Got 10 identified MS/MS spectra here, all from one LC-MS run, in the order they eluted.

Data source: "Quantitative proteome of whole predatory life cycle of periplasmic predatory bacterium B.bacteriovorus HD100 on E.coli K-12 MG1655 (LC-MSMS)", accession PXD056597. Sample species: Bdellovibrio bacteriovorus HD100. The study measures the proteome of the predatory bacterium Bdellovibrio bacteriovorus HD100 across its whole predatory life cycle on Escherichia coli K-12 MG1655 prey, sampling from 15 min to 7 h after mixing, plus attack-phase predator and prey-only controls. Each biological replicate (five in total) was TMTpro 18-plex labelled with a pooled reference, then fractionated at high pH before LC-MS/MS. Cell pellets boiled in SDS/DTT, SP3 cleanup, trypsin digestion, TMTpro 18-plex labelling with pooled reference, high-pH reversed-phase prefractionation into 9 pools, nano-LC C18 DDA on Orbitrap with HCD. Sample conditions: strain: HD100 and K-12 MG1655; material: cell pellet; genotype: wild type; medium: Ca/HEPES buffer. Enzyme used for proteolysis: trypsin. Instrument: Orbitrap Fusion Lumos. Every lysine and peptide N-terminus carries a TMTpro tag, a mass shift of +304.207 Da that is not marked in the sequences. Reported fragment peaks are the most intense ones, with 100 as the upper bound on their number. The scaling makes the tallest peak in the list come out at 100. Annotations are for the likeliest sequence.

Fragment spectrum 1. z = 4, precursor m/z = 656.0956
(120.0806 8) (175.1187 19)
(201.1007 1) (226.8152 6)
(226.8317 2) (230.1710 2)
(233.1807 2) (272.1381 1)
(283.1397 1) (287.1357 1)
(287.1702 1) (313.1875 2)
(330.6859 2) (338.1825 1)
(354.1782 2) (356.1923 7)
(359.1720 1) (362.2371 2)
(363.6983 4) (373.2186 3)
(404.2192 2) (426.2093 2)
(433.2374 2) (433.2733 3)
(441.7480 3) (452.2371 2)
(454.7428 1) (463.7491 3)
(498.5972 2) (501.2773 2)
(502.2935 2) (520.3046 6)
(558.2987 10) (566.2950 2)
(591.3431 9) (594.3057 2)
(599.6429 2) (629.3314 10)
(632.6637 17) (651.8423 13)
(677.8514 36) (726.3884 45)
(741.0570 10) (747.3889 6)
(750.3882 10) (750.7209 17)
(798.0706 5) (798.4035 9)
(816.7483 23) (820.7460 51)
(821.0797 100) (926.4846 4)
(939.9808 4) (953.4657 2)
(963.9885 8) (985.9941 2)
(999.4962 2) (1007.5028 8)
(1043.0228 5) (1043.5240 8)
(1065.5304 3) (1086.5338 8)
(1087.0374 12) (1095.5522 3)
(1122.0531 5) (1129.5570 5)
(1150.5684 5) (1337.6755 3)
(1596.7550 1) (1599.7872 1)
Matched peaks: 120.0806: immonium F | 175.1187: y1 | 283.1397: PAGG internal | 287.1357: TGQ internal | 354.1782: PAGGA internal | 356.1923: y3-17 | 359.1720: PGGF internal | 362.2371: b1 | 363.6983: y8^2 | 373.2186: y3 | 433.2374: y9-17^2 | 433.2733: b2 | 441.7480: y9^2 | 452.2371: y14^3 | 501.2773: y5 | 502.2935: b3-18 | 520.3046: b3 | 558.2987: y6 | 591.3431: b4 | 599.6429: y18^3 | 629.3314: y7 | 632.6637: b16^3 | 651.8423: parent-17^4 | 677.8514: y14^2 | 726.3884: y8 | 747.3889: y15-17^2 | 750.3882: b21^3 | 750.7209: b21^3 iso1 | 926.4846: b7 | 939.9808: b16-17^2 | 963.9885: y19-17^2 | 1007.5028: y20-17^2 | 1043.0228: y21-17^2 | 1043.5240: y21-17^2 iso1 | 1086.5338: y22-17^2 | 1087.0374: y22-17^2 iso1 | 1122.0531: y23-17^2 | 1337.6755: y14-17
Peptide: GASASFTGQRPGGFNRPAGGAPTR (prob. 99%)
Mods: only the fixed ones | Molecular formula: C106[13C]7H178N36[15N]2O34 | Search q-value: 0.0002

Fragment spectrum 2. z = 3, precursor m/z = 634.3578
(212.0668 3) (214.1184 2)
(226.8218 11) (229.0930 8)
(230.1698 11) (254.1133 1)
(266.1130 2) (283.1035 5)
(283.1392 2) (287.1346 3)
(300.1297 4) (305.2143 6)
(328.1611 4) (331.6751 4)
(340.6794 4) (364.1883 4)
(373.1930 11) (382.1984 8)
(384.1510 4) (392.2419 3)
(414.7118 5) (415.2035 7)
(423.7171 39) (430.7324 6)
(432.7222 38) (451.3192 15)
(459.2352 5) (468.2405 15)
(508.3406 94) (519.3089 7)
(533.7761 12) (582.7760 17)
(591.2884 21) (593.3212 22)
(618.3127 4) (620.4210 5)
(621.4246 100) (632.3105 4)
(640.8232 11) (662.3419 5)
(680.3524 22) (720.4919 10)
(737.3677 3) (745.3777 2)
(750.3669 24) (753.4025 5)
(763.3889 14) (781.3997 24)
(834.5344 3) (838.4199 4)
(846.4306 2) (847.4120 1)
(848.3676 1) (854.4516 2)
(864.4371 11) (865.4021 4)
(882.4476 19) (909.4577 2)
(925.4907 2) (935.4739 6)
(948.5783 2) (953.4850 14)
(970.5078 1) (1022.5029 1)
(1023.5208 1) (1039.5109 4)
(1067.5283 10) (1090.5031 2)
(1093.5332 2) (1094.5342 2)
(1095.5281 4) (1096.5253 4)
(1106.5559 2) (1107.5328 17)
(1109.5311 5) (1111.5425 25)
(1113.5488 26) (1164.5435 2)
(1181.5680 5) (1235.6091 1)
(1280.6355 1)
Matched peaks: 214.1184: NV internal | 229.0930: NN internal | 287.1346: TAN internal | 300.1297: ANN internal | 305.2143: tag ion | 328.1611: NNV internal | 392.2419: b1 | 451.3192: y1 | 508.3406: y2 | 593.3212: b3 | 621.4246: y3 | 662.3419: b4-18 | 680.3524: b4 | 720.4919: y4 | 753.4025: a5 | 763.3889: b5-18 | 781.3997: b5 | 834.5344: y5 | 854.4516: a6 | 864.4371: b6-18 | 882.4476: b6 | 925.4907: a7 | 935.4739: b7-18 | 948.5783: y6 | 953.4850: b7 | 1067.5283: b8 | 1164.5435: b9-17 | 1181.5680: b9 | 1280.6355: b10
Peptide: SSNSTTANNVIGK (prob. 99%)
Mods: only the fixed ones | Molecular formula: C67[13C]14H139N19[15N]4O28 | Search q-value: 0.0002

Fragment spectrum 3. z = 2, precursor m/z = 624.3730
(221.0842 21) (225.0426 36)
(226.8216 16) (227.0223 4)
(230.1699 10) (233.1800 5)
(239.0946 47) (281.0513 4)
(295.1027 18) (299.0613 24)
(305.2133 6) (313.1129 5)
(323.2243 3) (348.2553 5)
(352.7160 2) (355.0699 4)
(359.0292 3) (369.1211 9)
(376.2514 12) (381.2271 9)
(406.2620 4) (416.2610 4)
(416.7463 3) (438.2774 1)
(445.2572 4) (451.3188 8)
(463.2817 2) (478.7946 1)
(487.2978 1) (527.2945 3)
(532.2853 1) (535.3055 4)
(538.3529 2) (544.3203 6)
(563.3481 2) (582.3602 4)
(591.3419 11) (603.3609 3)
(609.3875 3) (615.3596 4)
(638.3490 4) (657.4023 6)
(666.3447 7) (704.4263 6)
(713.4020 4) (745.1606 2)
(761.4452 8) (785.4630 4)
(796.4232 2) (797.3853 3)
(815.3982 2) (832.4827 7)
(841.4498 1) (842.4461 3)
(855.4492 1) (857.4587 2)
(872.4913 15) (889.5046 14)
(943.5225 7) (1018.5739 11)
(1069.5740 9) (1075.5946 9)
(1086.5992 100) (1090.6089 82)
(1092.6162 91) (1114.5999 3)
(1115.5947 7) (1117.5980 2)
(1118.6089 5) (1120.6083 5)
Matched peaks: 305.2133: tag ion | 348.2553: a1 | 376.2514: b1 | 416.2610: y4 | 463.2817: b2 | 487.2978: y5 | 527.2945: y6-17 | 544.3203: y6 | 563.3481: a3 | 591.3419: b3 | 657.4023: y7 | 704.4263: b4 | 761.4452: b5 | 785.4630: y8 | 832.4827: b6 | 872.4913: y9 | 889.5046: b7
Peptide: ASQLGAGLAR (prob. 90%)
Mods: only the fixed ones | Molecular formula: C47[13C]7H95N15[15N]2O16 | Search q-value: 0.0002

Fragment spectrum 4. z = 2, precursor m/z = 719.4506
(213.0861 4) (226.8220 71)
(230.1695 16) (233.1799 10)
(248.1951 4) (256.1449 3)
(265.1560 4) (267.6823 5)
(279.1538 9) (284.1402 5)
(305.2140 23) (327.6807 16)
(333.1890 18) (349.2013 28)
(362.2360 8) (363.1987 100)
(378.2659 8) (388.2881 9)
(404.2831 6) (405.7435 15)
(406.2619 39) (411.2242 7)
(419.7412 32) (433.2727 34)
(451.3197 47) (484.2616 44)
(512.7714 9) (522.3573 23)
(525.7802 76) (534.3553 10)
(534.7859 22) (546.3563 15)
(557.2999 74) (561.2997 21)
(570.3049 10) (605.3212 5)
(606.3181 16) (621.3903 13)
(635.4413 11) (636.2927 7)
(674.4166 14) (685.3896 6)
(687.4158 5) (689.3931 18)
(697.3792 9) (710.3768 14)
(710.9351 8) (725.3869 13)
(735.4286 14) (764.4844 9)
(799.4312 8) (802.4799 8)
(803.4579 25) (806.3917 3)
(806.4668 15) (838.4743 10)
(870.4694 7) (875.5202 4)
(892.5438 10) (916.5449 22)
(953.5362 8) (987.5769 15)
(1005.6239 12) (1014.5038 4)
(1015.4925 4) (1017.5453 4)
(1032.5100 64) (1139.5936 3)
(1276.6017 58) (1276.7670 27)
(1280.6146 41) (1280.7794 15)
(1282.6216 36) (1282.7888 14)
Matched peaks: 305.2140: tag ion | 433.2727: b1 | 451.3197: y1 | 522.3573: y2 | 546.3563: b2 | 635.4413: y3 | 674.4166: b3 | 710.9351: parent-17^2 | 764.4844: y4 | 803.4579: b4 | 875.5202: y5-17 | 892.5438: y5 | 916.5449: b5 | 987.5769: b6 | 1005.6239: y6
Peptide: QIQELAK (prob. 99%)
Mods: only the fixed ones | Molecular formula: C52[13C]14H114N12[15N]4O18 | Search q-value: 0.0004
Probable second peptide in the scan: DHPAIETAFANSM[Oxidation]K (3+, m/z 719.38): 557.2999: b2 | 685.3896: y3 | 725.3869: b4 | 799.4312: y4 | 838.4743: b5 | 870.4694: y5

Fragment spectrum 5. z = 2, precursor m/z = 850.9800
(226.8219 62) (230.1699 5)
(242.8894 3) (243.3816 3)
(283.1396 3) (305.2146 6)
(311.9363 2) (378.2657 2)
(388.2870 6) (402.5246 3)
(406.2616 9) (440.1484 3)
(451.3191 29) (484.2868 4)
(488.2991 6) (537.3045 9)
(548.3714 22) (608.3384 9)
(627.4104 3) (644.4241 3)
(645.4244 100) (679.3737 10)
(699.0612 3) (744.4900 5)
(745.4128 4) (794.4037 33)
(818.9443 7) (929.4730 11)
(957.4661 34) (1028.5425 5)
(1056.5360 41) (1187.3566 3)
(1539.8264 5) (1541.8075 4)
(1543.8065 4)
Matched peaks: 305.2146: tag ion | 378.2657: a1 | 406.2616: b1 | 451.3191: y1 | 537.3045: b2 | 548.3714: y2 | 608.3384: b3 | 627.4104: y3-18 | 645.4244: y3 | 679.3737: b4 | 744.4900: y4 | 794.4037: b5 | 929.4730: a6 | 957.4661: b6 | 1028.5425: a7 | 1056.5360: b7
Peptide: TMAADYVPPK (prob. 99%)
Mods: only the fixed ones | Molecular formula: C65[13C]14H127N13[15N]4O21S | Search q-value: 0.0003

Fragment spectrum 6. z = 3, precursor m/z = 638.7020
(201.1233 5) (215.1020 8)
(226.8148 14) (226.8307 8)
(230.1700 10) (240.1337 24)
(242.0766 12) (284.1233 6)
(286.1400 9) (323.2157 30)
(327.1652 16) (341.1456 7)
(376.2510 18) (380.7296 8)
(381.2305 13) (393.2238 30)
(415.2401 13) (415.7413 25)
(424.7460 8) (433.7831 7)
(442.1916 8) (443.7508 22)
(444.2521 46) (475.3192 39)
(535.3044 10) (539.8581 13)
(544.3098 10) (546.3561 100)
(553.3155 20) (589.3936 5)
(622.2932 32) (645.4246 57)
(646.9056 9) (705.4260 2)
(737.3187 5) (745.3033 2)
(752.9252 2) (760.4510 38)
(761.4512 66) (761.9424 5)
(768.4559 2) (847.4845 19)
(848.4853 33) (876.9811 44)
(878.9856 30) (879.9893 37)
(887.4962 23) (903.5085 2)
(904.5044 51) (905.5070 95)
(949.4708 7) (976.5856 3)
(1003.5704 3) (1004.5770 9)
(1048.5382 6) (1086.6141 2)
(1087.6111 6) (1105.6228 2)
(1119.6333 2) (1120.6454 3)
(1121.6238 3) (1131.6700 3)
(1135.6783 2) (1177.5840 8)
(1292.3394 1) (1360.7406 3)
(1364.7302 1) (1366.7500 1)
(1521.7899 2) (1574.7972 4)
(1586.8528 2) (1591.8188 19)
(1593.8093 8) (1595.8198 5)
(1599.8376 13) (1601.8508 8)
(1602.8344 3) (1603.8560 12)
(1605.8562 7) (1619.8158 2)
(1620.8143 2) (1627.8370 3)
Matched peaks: 393.2238: y3 | 433.7831: b2^2 | 539.8581: b4^2 | 589.3936: b5^2 | 622.2932: y5 | 646.9056: b6^2 | 737.3187: y6 | 752.9252: b8-17^2 | 949.4708: y8 | 1048.5382: y9 | 1177.5840: y10
Peptide: KEVLVDNDFAR (prob. 99%)
Mods: only the fixed ones | Molecular formula: C73[13C]14H142N18[15N]4O25 | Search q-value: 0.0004

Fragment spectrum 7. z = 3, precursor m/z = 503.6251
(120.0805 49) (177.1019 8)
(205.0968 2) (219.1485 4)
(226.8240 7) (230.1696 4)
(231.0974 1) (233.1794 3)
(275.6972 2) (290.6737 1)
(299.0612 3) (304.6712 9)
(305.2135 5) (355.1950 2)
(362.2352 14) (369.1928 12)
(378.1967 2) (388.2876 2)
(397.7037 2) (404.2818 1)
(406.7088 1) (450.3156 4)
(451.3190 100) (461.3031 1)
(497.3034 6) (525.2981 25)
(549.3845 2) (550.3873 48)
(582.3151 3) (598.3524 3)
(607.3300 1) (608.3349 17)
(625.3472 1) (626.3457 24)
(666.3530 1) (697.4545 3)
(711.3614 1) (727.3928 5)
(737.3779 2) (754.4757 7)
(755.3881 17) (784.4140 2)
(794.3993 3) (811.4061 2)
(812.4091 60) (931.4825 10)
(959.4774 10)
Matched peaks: 120.0805: immonium F | 177.1019: GF-28 internal | 205.0968: GF internal | 231.0974: TE internal | 275.6972: y2^2 | 305.2135: tag ion | 362.2352: b1 | 451.3190: y1 | 497.3034: a2 | 525.2981: b2 | 550.3873: y2 | 598.3524: a3 | 608.3349: b3-18 | 626.3457: b3 | 697.4545: y3 | 727.3928: a4 | 737.3779: b4-18 | 754.4757: y4 | 755.3881: b4 | 784.4140: a5 | 794.3993: b5-18 | 812.4091: b5 | 931.4825: a6 | 959.4774: b6
Peptide: GYTEGFVK (prob. 99%)
Mods: only the fixed ones | Molecular formula: C58[13C]14H111N11[15N]4O19 | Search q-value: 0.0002

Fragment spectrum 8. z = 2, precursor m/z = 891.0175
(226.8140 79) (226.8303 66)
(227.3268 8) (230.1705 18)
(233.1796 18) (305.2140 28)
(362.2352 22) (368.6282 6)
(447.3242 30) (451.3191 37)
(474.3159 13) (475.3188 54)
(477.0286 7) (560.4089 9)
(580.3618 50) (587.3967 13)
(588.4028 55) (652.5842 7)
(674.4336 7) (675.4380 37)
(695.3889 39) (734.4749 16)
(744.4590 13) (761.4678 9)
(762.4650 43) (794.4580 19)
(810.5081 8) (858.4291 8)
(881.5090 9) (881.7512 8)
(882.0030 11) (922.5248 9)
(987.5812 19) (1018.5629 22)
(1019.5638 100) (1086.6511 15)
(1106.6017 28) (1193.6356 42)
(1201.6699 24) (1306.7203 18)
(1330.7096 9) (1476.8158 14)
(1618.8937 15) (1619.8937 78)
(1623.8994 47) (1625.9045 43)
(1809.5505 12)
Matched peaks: 305.2140: tag ion | 362.2352: b1 | 447.3242: a2 | 451.3191: y1 | 475.3188: b2 | 560.4089: a3 | 580.3618: y2 | 588.4028: b3 | 675.4380: b4 | 695.3889: y3 | 734.4749: a5 | 744.4590: b5-18 | 762.4650: b5 | 794.4580: y4 | 882.0030: parent-18^2 | 922.5248: y5 | 987.5812: b7 | 1019.5638: y6 | 1086.6511: b8 | 1106.6017: y7 | 1193.6356: y8 | 1201.6699: b9 | 1306.7203: y9 | 1330.7096: b10
Peptide: GILSSPQVDEK (prob. 99%)
Mods: only the fixed ones | Molecular formula: C66[13C]14H135N15[15N]4O25 | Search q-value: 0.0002

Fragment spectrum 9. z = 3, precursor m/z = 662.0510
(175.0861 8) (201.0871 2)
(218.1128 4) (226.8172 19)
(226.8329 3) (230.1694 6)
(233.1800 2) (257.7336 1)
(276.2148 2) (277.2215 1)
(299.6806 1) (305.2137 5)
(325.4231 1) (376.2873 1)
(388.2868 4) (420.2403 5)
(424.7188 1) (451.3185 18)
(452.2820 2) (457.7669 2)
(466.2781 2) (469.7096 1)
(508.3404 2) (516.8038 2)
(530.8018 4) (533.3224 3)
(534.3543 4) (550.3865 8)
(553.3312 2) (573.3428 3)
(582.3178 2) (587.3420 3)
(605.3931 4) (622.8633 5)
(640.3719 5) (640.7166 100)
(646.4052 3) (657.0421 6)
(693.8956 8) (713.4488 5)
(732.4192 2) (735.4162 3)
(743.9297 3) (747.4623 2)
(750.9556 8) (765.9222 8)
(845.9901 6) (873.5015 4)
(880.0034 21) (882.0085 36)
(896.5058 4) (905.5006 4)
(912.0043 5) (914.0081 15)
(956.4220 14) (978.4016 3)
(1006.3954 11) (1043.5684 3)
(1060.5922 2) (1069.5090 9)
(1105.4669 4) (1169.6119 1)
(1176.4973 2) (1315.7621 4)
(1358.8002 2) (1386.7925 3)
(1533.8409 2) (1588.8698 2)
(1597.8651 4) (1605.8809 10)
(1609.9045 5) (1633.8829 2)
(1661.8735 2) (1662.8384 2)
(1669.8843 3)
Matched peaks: 299.6806: y2^2 | 305.2137: tag ion | 420.2403: b1 | 451.3185: y1 | 457.7669: b5-17^2 | 466.2781: b5^2 | 530.8018: b6^2 | 533.3224: b2 | 534.3543: y2-64 | 587.3420: b7^2 | 605.3931: y3-64 | 622.8633: b8^2 | 640.7166: parent-64^3 | 646.4052: b3 | 693.8956: b10^2 | 747.4623: y5-64 | 1043.5684: b6-17 | 1060.5922: b6 | 1315.7621: b9 | 1358.8002: a10 | 1386.7925: b10 | 1533.8409: b11
Peptide: DIIREELAAAM[Oxidation]K (prob. 90%)
Mods: oxidation on M11 | Molecular formula: C74[13C]14H152N18[15N]4O26S | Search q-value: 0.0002

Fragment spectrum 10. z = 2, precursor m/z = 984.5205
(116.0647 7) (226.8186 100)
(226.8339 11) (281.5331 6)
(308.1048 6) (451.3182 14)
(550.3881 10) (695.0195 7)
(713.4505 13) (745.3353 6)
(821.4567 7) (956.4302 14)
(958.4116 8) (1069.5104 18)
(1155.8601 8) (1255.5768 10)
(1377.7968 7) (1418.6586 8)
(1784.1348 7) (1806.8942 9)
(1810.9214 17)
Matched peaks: 451.3182: y1 | 550.3881: y2 | 713.4505: y3 | 956.4302: b7 | 1069.5104: b8 | 1255.5768: b9 | 1418.6586: b10
Peptide: GGYGSDDLWYVK (prob. 90%)
Mods: only the fixed ones | Molecular formula: C79[13C]14H136N16[15N]4O26 | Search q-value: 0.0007